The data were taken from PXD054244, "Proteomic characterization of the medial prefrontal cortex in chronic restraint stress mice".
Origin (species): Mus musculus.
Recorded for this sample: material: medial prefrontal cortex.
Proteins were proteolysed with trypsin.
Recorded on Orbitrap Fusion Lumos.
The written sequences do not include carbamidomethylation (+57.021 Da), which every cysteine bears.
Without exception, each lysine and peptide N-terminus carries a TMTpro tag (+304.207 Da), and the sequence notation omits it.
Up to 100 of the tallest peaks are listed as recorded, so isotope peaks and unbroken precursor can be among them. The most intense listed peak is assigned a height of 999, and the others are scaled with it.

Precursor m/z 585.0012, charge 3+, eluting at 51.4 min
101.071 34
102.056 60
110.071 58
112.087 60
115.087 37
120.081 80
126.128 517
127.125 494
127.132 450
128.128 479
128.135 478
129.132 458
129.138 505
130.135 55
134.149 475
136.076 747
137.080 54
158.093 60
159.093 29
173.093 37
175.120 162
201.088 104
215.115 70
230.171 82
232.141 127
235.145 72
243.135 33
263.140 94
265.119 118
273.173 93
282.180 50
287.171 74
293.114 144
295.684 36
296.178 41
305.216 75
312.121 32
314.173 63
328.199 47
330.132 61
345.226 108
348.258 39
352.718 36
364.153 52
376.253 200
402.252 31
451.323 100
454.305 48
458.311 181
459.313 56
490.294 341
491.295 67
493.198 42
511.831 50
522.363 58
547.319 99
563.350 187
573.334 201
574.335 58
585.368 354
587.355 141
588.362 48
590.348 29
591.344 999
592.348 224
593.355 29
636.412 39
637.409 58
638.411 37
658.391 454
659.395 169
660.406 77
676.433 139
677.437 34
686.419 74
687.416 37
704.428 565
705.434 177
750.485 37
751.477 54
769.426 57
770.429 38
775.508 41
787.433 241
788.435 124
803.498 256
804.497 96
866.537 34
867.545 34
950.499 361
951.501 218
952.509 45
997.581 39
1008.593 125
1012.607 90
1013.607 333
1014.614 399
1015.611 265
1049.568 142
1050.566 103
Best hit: ANTLVYEAELLGR, probability 0.99
Modified residues: only the fixed ones | Molecular formula: C72[13C]7H130N18[15N]2O24 | Intensity explained: 80% | Bond coverage: 12 of 12 | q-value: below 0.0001 | Protein match: DENN domain-containing protein 4B (Dennd4b, Q3U1Y4) | Species: Mus musculus | Observed mass: 1751.982 Da | Residues the ladder does not order: none
What each peak is:
591.344: b3+
136.076: imm Y
704.428: b4+
126.128: tag reporter
129.138: tag reporter
127.125: tag reporter
128.128: tag reporter
128.135: tag reporter
134.149: tag reporter
129.132: tag reporter
658.391: y6+
127.132: tag reporter
950.499: y8+
490.294: b2+
803.498: b5+
787.433: y7+
592.348: b3+ M+1
951.501: y8+ M+1
573.334: b3-H2O+
376.253: b1+
563.350: a3+
458.311: y4+
705.434: b4+ M+1
659.395: y6+ M+1
175.120: y1+
293.114: int(YE)
1049.568: y9+
587.355: y5+
676.433: a4+
232.141: y2+
788.435: y7+ M+1
265.119: int(YE-CO)
345.226: y3+
201.088: int(EA)
1050.566: y9+ M+1
804.497: b5+ M+1
263.140: int(VY)
305.216: tag ion
686.419: b4-H2O+
235.145: int(VY-CO)
215.115: y2-NH3+
491.295: b2+ M+1
314.173: int(AEL)
330.132: int(EAE)
112.087: imm R-NH3
158.093: y1-NH3+
102.056: imm E
574.335: b3-H2O+ M+1
769.426: y7-H2O+
459.313: y4+ M+1
130.135: tag reporter
137.080: imm Y M+1
364.153: int(YEA)
588.362: y5+ M+1
328.199: y3-NH3+
952.509: y8+ M+2
493.198: int(YEAE)
775.508: a5+
348.258: a1+
770.429: y7-H2O+ M+1
173.093: int(EA-CO)
687.416: b4-H2O+ M+1
677.437: a4+ M+1
243.135: int(EL)
312.121: int(EAE-H2O)
593.355: b3+ M+2